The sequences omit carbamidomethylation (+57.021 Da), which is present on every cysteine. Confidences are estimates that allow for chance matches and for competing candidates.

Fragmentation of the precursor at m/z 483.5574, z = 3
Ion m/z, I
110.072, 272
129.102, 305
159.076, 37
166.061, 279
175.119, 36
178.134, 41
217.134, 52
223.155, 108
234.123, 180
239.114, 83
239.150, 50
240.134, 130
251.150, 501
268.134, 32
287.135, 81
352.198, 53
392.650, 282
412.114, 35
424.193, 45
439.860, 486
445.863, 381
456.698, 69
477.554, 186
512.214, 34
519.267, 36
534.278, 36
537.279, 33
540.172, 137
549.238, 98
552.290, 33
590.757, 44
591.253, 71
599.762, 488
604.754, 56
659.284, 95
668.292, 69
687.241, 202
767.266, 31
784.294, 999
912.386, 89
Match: IHTGQKSYECPQ(+0.98)
ID confidence: more likely than not, 65%
Measured neutral mass: 1447.650 Da
Peak annotations: imm. H at 110.072, int. TG at 159.076, a2 at 223.155, int. HT at 239.114, b2 at 251.150, b3 at 352.198, y11+++ at 445.863, y7++ at 456.698, prec-H2O+++ at 477.554, y8-NH3++ at 512.214, b5-H2O at 519.267, b5 at 537.279, y9++ at 549.238, y10-H2O++ at 590.757, y10-NH3++ at 591.253, y10++ at 599.762, y11-H2O++ at 659.284, y11++ at 668.292, y6-NH3 at 767.266, y6 at 784.294, y7 at 912.386

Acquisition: The sample under study is from Homo sapiens. The fragmentation method was HCD.